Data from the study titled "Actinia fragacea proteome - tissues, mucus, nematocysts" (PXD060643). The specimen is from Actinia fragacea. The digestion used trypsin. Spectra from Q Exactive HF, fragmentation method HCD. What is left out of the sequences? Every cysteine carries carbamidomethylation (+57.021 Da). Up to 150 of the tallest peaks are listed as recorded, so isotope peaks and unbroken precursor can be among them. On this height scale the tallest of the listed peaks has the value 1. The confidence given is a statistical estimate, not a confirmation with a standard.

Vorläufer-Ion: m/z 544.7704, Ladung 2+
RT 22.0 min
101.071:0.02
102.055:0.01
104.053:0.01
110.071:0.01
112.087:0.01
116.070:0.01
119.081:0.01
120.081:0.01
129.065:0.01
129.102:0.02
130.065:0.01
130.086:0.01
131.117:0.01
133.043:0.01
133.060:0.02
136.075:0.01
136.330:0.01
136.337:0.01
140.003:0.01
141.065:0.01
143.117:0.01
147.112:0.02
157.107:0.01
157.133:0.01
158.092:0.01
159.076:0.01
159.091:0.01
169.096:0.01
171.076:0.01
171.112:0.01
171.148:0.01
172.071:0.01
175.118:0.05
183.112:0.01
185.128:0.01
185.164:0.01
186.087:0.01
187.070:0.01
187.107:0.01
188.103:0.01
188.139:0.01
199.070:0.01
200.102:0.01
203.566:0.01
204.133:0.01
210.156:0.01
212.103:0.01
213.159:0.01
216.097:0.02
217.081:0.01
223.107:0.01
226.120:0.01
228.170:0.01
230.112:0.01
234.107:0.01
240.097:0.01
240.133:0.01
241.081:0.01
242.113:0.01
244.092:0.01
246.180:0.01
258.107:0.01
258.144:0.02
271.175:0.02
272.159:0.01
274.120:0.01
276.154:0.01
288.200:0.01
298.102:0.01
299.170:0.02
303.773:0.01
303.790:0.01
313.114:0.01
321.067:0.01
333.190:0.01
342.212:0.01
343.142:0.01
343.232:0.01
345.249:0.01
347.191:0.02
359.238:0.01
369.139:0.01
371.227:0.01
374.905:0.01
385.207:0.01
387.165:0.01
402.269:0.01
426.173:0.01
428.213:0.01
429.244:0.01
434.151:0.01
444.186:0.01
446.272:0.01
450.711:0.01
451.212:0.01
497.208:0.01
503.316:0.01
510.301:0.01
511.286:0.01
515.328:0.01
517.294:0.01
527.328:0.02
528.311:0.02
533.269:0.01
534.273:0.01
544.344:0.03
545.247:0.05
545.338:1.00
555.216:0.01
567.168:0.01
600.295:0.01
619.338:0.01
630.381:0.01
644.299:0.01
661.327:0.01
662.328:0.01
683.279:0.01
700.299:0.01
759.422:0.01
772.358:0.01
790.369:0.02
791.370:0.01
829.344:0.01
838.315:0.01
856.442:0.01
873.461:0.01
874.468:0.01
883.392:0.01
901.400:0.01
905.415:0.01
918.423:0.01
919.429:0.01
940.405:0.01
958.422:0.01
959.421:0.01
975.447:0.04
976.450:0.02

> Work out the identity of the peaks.
147.112 -> y1+ +K, 276.154 -> y2+ +E, 347.191 -> y3+ +A, 533.269 -> y4+ +W, 661.327 -> y5+ +Q, 790.369 -> y6+ +E, 918.423 -> y7+ +Q, 975.447 -> y8+ +G, 171.112 -> b2+ +LG, 299.170 -> b3+ +Q, 428.213 -> b4+ +E, 129.102 -> y1-H2O+, 130.086 -> y1-NH3+, 258.144 -> y2-H2O+, 644.299 -> y5-NH3+, 772.358 -> y6-H2O+, 901.400 -> y7-NH3+, 450.711 -> y7-H2O++, 958.422 -> y8-NH3+, 143.117 -> a2+, 271.175 -> a3+, 387.165 -> internal-WAE, 426.173 -> internal-EQW-H2O, 444.186 -> internal-EQW, 101.071 -> imm. Q, 102.055 -> imm. E, 159.091 -> imm. W, 451.212 -> y7-H2O++ isotope, 534.273 -> y4+ isotope, 662.328 -> y5+ isotope, 791.370 -> y6+ isotope, 919.429 -> y7+ isotope, 959.421 -> y8-NH3+ isotope, 976.450 -> y8+ isotope

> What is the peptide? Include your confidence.
LGQEQWAEK - high

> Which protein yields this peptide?
Radixin-like (LOC116303168, A0A6P8IQI0, Actinia tenebrosa), residues 159 to 167.

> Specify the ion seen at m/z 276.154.
What appears at m/z 276.154 is y2+, namely the last 2 residues (EK), charge 1+.